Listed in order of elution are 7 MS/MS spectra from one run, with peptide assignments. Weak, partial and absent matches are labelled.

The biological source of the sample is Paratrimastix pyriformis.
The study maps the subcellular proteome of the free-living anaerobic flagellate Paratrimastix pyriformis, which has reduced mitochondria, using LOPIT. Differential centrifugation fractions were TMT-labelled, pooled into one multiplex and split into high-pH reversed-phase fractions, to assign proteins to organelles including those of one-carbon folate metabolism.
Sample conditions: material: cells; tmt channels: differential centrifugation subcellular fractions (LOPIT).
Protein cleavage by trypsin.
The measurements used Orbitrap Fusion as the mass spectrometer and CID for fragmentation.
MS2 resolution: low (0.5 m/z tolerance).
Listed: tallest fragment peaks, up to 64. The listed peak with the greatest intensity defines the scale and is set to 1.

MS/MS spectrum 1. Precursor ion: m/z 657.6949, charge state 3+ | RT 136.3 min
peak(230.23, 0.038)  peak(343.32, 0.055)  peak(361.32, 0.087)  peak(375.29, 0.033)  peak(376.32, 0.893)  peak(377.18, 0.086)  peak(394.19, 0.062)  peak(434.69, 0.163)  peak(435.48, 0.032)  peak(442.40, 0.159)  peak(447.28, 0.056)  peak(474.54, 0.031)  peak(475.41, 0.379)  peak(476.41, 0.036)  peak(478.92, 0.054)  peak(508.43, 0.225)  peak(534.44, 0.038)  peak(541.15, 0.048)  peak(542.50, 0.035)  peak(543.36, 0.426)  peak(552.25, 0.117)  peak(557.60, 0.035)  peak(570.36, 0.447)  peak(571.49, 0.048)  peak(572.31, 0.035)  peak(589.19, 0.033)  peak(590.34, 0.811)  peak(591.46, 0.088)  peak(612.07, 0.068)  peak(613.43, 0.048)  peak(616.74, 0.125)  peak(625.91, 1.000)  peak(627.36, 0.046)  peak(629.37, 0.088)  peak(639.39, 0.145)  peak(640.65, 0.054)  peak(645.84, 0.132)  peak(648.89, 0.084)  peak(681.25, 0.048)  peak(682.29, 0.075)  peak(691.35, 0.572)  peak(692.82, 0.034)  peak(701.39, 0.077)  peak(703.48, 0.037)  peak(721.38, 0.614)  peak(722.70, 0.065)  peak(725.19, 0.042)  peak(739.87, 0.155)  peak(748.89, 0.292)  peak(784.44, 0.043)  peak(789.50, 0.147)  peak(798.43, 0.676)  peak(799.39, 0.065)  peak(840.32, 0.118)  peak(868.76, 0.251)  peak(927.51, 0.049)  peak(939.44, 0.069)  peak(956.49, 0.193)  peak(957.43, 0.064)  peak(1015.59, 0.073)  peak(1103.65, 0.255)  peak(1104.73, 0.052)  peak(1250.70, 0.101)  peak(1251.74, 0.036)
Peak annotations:
* 376.32 = y1 +K[TMT6plex]
* 475.41 = y2 +V
* 590.34 = y3 +D
* 721.38 = y4 +M
* 361.32 = y4 2+
* 868.76 = y5 +F
* 434.69 = y5 2+
* 1015.59 = y6 +F
* 508.43 = y6 2+
* 701.39 = y10 2+
* 343.32 = b1 +[TMT6plex]-L
* 442.40 = b2 +V
* 570.36 = b3 +Q
* 956.49 = b7
* 478.92 = b7 2+
* 1103.65 = b8 +F
* 1250.70 = b9 +F
* 625.91 = b9 2+
* 691.35 = b10 2+ +M
* 748.89 = b11 2+ +D
* 798.43 = b12 2+ +V
* 703.48 = y4-H2O
* 648.89 = y9-H2O 2+
* 639.39 = b4-H2O
* 616.74 = b9-H2O 2+
* 739.87 = b11-H2O 2+
* 789.50 = b12-H2O 2+
* 542.50 = a3
* 629.37 = a4
* 552.25 = b8 2+ or y7 2+
* 377.18 = y1 13C
* 476.41 = y2 13C
* 571.49 = b3 13C
* 591.46 = y3 13C
* 957.43 = b7 13C
* 1104.73 = b8 13C
* 1251.74 = b9 13C
Proposed sequence: [TMT6plex]-LVQSPN[Deamidated]SFFMDVK[TMT6plex] [0.90]
Share of listed intensity explained: 83%; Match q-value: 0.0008; From protein: 40S ribosomal protein S27 (PAPYR_833, A0ABQ8UUK6); Order not fixed by the main ion series: S4-S7

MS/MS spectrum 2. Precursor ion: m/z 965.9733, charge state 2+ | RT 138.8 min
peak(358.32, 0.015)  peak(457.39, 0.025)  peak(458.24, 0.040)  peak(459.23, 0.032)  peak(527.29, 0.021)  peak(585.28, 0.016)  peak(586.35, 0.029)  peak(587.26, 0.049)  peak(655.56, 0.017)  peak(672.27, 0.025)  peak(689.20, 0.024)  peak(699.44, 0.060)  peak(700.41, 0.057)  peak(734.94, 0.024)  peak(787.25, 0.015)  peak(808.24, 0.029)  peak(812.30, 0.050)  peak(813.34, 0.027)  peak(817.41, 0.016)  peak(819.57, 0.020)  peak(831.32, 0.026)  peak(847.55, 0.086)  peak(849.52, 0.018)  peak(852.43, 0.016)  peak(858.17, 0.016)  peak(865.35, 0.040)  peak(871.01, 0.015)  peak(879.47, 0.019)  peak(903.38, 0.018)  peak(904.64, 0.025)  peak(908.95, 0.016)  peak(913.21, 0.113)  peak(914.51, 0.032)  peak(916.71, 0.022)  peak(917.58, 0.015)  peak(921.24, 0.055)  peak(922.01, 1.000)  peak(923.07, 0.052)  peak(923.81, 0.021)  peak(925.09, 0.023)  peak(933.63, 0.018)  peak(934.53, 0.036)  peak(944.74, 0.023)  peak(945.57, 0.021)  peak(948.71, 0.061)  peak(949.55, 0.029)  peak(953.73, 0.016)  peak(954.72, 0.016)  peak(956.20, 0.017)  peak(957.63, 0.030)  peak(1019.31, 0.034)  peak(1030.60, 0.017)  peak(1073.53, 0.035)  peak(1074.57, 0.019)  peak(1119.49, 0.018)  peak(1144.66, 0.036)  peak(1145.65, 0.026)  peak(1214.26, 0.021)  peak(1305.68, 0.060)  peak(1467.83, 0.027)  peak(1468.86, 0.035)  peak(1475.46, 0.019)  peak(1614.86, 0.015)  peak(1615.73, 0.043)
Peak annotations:
* 457.39 = b2 +[TMT6plex]-QV
* 699.44 = b5 +GAN
* 812.30 = b6 +L
* 913.21 = b7 +T
* 1073.53 = b8 +C[Carbamidomethyl]
* 1144.66 = b9 +A
* 1467.83 = b11 +C[Carbamidomethyl]Y
* 813.34 = b6 13C
* 1074.57 = b8 13C
* 1145.65 = b9 13C
Proposed sequence: [TMT6plex]-QVGANLTC[Carbamidomethyl]AC[Carbamidomethyl]YFNLA [0.90]
Share of listed intensity explained: 14%; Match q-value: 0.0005; From protein: Narbonolide/10-deoxymethynolide synthase PikA1 (PAPYR_8948, A0ABQ8U9J5); Order not fixed by the main ion series: Q1-V2, G3-N5, C10-Y11, F12-A15

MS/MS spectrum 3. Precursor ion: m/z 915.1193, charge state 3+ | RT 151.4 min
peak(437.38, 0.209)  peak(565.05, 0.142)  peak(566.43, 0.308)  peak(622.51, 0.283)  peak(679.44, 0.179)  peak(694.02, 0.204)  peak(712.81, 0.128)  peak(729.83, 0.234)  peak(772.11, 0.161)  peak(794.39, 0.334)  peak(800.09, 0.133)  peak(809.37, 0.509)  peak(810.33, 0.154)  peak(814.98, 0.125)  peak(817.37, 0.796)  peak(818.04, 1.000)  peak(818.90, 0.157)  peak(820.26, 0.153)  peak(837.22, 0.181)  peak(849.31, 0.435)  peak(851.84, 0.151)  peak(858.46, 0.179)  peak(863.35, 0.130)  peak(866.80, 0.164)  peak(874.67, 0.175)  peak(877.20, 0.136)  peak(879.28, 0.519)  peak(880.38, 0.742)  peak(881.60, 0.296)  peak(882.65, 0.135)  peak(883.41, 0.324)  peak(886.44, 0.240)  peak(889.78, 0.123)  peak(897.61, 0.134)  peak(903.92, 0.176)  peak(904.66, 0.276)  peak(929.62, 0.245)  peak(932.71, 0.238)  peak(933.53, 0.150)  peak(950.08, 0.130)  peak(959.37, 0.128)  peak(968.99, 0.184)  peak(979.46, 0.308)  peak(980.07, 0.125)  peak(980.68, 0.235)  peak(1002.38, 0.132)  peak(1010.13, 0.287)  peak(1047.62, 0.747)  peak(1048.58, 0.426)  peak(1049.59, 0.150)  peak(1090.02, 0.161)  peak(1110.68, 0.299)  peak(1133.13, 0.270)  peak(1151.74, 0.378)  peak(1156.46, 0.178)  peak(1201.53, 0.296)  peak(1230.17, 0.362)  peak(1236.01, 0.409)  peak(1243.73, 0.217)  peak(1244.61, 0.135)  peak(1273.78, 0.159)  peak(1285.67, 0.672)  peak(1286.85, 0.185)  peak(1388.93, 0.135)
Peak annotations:
* 437.38 = y3 +YVR
* 566.43 = y4 +Q[Deamidated]
* 809.37 = y6 +NE
* 880.38 = y7 +A
* 979.46 = y8 +V
* 1110.68 = y9 +M
* 1273.78 = y10 +Y
* 849.31 = y14 2+
* 879.28 = b5
* 1047.62 = b7 +PA
* 1243.73 = b9 +PV
* 817.37 = b12 2+ +LNY
* 883.41 = b13 2+ +M
* 932.71 = b14 2+ +V
* 1236.01 = b19 2+
* 863.35 = y7-NH3
* 1090.02 = y18 2+ or b17 2+
* 810.33 = y6 13C
* 1048.58 = b7 13C
* 1244.61 = b9 13C
Proposed sequence: [TMT6plex]-YGDQWPAPVLNYMVANEQ[Deamidated]YVR [0.70] / [TMT6plex]-YGDQWPAPVLNYMVAN[Deamidated]EQYVR [0.25]
The fragments leave the site open.
From protein: Phospholipase B-like (PAPYR_2975, A0ABQ8UNI6)

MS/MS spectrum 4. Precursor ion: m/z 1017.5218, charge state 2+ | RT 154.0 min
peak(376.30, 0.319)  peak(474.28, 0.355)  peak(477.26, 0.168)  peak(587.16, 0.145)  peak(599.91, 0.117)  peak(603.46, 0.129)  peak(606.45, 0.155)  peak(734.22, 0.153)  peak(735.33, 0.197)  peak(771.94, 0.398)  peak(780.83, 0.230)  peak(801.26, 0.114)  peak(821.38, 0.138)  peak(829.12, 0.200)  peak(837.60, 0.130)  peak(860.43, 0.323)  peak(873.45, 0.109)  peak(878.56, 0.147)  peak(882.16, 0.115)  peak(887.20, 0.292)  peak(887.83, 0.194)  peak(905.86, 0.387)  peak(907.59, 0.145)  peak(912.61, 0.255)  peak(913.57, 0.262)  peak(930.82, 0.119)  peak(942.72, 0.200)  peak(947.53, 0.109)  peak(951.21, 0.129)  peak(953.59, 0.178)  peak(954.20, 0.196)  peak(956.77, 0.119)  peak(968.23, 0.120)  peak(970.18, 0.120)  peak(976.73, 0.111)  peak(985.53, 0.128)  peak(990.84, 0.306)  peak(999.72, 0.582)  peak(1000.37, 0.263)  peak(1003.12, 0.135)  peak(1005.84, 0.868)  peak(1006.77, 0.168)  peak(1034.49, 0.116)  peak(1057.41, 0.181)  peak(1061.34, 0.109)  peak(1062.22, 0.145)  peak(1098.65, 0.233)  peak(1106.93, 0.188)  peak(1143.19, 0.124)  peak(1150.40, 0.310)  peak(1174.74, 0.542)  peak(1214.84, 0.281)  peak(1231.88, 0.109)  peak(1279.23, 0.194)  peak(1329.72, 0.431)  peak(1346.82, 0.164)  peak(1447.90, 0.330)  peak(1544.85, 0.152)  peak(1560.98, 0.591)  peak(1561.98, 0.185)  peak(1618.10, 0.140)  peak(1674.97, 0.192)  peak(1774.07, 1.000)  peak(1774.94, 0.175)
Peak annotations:
* 474.28 = y5
* 860.43 = y9
* 1544.85 = y15
* 603.46 = b3 +[TMT6plex]-IFL
* 947.53 = b6 +DND
* 1174.74 = b8 +NL
* 1231.88 = b9 +G
* 1346.82 = b10 +D
* 1447.90 = b11 +T
* 1560.98 = b12 +L
* 1618.10 = b13 +G
* 1674.97 = b14 +G
* 1774.07 = b15 +V
* 1214.84 = b9-NH3
* 1329.72 = b10-NH3
* 1561.98 = b12 13C
* 1774.94 = b15 13C
Proposed sequence: [TMT6plex]-IFLDNDNLGDTLGGVQN [0.99]
Share of listed intensity explained: 35%; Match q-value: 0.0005; From protein: Alpha-actinin A (PAPYR_10900, A0ABQ8U4V7); Order not fixed by the main ion series: I1-F2, D4-D6, N7-L8, Q16-N17

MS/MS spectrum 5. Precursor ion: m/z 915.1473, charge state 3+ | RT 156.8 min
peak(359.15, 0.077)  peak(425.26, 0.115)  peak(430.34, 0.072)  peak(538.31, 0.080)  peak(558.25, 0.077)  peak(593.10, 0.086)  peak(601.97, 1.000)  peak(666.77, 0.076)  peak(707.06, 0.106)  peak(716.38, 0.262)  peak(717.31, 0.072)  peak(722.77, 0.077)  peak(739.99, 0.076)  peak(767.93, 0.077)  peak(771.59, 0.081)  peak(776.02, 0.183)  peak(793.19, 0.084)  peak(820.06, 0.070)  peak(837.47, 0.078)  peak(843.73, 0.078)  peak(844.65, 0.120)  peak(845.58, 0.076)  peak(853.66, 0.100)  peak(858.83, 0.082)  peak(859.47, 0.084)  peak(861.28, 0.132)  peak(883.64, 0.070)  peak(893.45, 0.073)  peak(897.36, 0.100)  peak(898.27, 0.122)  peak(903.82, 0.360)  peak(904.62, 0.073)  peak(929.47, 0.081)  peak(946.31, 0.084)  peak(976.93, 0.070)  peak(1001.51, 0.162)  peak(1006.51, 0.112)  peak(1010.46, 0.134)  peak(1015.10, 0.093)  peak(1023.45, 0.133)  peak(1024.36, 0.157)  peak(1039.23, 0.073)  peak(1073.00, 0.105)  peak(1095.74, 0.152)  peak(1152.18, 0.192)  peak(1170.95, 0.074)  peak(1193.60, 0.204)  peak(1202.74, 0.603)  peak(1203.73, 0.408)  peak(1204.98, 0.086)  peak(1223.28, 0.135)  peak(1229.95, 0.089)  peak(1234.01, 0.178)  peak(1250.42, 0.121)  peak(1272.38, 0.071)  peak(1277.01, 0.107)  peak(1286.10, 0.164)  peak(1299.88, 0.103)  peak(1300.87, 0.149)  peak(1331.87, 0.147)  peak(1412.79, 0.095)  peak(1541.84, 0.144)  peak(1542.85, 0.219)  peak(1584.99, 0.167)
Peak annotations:
* 430.34 = y4
* 558.25 = y5 +Q
* 716.38 = y7 +GT
* 844.65 = y8 +Q
* 1202.74 = y11 +PFN
* 601.97 = y11 2+
* 1331.87 = y12 +E
* 666.77 = y12 2+
* 722.77 = y13 2+ +I
* 861.28 = y15 2+ +FE
* 946.31 = y17 2+ +GI
* 1073.00 = y20 2+ +GPV
* 1272.38 = y23 2+ +VWN
* 853.66 = b8
* 1023.45 = b10 +GI
* 1299.88 = b12 +FE
* 1412.79 = b13 +I
* 707.06 = b13 2+
* 1541.84 = b14 +E
* 771.59 = b14 2+
* 820.06 = b15 2+ +P
* 1006.51 = b10-NH3
* 717.31 = y7 13C
* 845.58 = y8 13C
* 1203.73 = y11 13C
Proposed sequence: TVVWNGPVGIFEIEPFNQGTQAIAR [0.99]
Share of listed intensity explained: 48%; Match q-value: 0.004; From protein: Phosphoglycerate kinase (PGK, A0SNX2); Order not fixed by the main ion series: T1-V2, V3-N5, G6-V8, G9-I10, F11-E12, F16-N17, G19-T20, A22-R25

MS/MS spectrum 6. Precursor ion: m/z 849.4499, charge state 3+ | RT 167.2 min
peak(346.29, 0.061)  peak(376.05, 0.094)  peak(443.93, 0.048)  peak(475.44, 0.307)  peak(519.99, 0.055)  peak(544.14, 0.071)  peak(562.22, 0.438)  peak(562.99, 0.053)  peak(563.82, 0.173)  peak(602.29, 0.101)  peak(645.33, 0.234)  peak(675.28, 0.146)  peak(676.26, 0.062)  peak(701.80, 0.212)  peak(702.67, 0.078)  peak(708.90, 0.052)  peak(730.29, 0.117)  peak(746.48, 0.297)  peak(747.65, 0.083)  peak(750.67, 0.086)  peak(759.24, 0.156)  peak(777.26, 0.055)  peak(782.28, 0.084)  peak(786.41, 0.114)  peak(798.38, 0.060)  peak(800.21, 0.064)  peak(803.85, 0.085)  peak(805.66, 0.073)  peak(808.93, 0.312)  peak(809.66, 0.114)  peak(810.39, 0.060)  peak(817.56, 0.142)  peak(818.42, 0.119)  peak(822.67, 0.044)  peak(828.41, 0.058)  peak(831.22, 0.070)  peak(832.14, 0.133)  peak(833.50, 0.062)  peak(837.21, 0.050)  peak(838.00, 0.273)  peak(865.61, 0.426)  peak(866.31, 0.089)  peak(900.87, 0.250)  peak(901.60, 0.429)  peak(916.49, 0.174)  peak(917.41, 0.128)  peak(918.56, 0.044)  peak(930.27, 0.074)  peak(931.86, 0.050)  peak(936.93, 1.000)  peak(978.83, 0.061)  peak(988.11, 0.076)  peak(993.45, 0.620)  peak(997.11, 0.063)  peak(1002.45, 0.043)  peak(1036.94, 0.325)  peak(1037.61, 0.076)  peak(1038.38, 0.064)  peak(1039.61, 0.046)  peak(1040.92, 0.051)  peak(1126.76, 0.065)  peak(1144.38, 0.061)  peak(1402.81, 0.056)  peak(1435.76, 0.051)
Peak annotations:
* 475.44 = y4
* 562.22 = y5 +S
* 675.28 = y6 +L
* 746.48 = y7 +A
* 817.56 = y8 +A
* 730.29 = b5
* 916.49 = b7 +GE
* 1126.76 = b9 +PL
* 645.33 = b10 2+ +Y
* 1402.81 = b11 +L
* 808.93 = b13 2+ +DV
* 865.61 = b14 2+ +L
* 936.93 = b16 2+ +AA
* 993.45 = b17 2+ +L
* 1036.94 = b18 2+ +S
* 750.67 = b12-H2O 2+
* 563.82 = y11-H2O 2+ or b9 2+
* 701.80 = b11 2+ or y13-H2O 2+
* 676.26 = y6 13C
* 747.65 = y7 13C
* 917.41 = b7 13C
Proposed sequence: [TMT6plex]-EQGSVGEPLYLDVLAALSQN[Deamidated]GR [0.55] / [TMT6plex]-EQGSVGEPLYLDVLAALSQ[Deamidated]NGR [0.40]
The fragments leave the site open.
From protein: Pyruvate:ferredoxin oxidoreductase (PAPYR_12211, A0ABQ8U3W5)

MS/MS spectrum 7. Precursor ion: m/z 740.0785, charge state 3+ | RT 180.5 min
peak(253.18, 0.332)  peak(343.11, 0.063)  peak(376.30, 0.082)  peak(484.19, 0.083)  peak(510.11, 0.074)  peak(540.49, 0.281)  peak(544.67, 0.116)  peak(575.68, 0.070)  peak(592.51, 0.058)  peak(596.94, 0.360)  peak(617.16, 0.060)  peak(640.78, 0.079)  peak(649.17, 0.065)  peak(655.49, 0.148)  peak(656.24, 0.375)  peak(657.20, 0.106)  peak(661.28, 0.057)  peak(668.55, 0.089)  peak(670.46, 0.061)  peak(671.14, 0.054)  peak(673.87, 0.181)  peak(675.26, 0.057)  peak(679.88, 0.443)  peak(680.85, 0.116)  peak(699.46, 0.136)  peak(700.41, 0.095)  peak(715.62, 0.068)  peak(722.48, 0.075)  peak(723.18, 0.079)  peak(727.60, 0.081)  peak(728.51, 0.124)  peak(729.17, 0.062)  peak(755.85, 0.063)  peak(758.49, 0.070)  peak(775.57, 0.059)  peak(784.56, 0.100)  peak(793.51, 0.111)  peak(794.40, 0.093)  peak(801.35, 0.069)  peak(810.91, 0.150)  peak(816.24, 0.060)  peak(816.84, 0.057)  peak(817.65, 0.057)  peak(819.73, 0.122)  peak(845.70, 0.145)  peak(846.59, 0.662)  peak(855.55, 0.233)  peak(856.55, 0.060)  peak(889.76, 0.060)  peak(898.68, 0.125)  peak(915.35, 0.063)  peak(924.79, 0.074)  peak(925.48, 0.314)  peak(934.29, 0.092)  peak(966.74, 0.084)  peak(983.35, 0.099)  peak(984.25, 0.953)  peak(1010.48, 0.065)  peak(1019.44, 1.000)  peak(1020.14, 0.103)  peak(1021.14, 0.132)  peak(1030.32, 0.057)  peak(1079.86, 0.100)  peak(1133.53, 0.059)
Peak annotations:
* 253.18 = y2 +AY
* 699.46 = b5
* 966.74 = b8 +PLG
* 1079.86 = b9 +L
* 540.49 = b9 2+
* 596.94 = b10 2+ +L
* 661.28 = b11 2+ +Q
* 819.73 = b14 2+ +DTT
* 934.29 = b17 2+ +ASA
* 1019.44 = b19 2+ +VA
* 889.76 = b16-H2O 2+
* 925.48 = b17-H2O 2+
* 898.68 = b16 2+ or y9
Proposed sequence: [TMT6plex]-IGGLEPLGLLQDTTASAVAY [0.90]
Share of listed intensity explained: 32%; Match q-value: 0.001; From protein: Heat shock 70 kDa protein 14 (PAPYR_6858, A0ABQ8UEE5); Order not fixed by the main ion series: I1-E5, P6-G8, D12-T14, A15-A17